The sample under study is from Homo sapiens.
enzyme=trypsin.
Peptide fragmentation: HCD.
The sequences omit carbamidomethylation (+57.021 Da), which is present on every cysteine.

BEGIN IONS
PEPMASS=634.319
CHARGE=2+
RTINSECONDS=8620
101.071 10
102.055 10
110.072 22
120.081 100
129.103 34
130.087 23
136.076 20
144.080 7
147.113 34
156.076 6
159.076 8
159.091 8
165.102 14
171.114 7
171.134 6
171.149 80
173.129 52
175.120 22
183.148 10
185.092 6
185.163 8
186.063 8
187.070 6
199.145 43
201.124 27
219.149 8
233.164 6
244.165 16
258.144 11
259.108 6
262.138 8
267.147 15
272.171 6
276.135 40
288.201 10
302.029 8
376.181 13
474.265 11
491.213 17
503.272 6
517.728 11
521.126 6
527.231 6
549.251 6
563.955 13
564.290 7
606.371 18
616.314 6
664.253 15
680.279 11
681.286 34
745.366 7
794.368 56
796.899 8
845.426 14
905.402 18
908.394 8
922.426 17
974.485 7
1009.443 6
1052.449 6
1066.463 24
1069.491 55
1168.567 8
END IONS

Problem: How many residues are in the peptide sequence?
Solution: Length: 10 residues.

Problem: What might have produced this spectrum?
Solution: {"VVFQIW(+3.99)DNDK": 0.90}

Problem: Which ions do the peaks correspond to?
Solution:
  120.08 imm F
  171.15 a2
  794.37 y6
  1069.49 y8
  199.15 b2
  276.14 int. FQ
  681.29 y5
  147.11 y1
  129.10 y1-H2O
  130.09 y1-NH3
  905.40 y7-NH3
  922.43 y7
  491.21 y4
  664.25 y5-NH3
  376.18 y3
  474.27 b4
  101.07 imm Q
  262.14 y2
  1168.57 y9
  159.09 imm W
  1052.45 y8-NH3

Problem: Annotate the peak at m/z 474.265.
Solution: The peak at m/z 474.265 is the ion b4, which here means the first 4 residues (VVFQ), charge 1+.

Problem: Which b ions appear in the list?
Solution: b2 and b4.

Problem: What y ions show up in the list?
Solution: y1, y2, y3, y4, y5, y6, y7, y8 and y9.